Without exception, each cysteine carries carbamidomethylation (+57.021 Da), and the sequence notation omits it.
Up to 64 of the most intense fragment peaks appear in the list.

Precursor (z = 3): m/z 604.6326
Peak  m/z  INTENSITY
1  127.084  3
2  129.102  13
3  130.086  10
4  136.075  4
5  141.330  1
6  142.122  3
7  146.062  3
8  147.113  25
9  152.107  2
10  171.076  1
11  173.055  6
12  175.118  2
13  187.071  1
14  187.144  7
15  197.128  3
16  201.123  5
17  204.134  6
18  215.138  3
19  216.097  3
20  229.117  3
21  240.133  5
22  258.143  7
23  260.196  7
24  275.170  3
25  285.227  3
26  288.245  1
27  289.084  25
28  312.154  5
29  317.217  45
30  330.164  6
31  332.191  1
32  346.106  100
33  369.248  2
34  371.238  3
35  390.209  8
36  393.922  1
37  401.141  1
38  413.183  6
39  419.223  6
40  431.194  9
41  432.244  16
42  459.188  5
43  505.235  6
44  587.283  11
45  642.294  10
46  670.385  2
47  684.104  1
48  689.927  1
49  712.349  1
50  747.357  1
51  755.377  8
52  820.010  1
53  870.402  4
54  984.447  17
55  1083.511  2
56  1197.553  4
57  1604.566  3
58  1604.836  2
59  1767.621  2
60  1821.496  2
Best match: LTDLATNVNDLHDQSR (very high, 99%)
Mods: none
Theoretical neutral mass: 1810.8810 Da
Mass error: -2.7 ppm
Bond coverage: 11 of 15
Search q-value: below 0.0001
Protein: Putative laminin gamma-1 chain (A0A3Q0KS26)
Organism: Schistosoma mansoni
Precursor neutral mass: 1810.876 Da
Interpreted peaks: 175.118: y1 +R, 390.209: y3 +QS, 505.235: y4 +D, 642.294: y5 +H, 755.377: y6 +L, 870.402: y7 +D, 984.447: y8 +N, 1083.511: y9 +V, 1197.553: y10 +N, 215.138: b2 +LT, 330.164: b3 +D, 197.128: b2-H2O, 312.154: b3-H2O, 712.349: b7-NH3, 187.144: a2

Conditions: The sample material stems from Schistosoma mansoni. Sample details: material: esophageal fragment of adult worm; time: adult, 45 days after mouse infection. The digesting enzyme was trypsin. Spectra from Q Exactive HF.